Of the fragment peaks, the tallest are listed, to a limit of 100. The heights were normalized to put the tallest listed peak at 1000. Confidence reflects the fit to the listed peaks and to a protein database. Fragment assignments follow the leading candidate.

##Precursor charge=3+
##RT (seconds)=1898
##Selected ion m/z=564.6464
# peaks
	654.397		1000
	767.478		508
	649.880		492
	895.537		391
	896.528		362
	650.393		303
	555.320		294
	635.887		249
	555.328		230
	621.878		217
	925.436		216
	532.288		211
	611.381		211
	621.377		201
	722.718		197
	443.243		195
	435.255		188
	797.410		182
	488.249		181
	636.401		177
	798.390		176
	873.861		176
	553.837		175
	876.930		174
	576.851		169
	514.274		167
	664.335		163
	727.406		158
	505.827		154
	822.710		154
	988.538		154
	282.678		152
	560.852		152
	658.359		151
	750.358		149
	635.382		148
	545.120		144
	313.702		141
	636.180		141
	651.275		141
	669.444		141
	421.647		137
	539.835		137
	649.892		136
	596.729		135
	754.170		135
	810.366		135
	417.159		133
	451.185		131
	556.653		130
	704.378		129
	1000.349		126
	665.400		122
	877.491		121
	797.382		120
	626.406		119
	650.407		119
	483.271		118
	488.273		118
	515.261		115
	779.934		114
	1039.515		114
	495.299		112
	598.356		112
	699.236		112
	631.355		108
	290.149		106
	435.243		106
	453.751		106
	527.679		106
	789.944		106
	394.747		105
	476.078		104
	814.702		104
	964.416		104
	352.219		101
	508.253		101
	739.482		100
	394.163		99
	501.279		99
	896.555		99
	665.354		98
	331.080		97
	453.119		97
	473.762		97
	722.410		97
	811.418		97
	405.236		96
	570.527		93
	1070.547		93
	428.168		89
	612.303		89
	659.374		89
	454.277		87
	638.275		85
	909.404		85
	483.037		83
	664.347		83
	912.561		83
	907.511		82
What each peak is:
* 394.163 = y3
* 451.185 = y4
* 797.382 = y7
* 925.436 = y8
* 555.328 = b5
* 654.397 = b6
* 767.478 = b7
* 895.537 = b8
* 621.377 = b11++
* 649.880 = b12++
* 779.934 = b14++
* 651.275 = y6-H2O
* 576.851 = b10-H2O++
* 739.482 = a7
* 621.878 = b11++ isotope
Shortlist:
  AVRDIVLQKFAGPYD	0.99
Elemental formula: C78H122N20O22
Monoisotopic mass: 1690.9043 Da
Precursor error: +7.7 ppm
Intensity explained: 26%
Cleavages seen: 7 of 14
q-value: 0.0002
Taxon: Mus musculus
Measured neutral mass: 1690.917 Da

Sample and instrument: Organism: Mus musculus. Sample conditions: material: liver; extract: endogenous peptide extract. Sample preparation did not include digestion with a protease. The peptides were measured on timsTOF HT.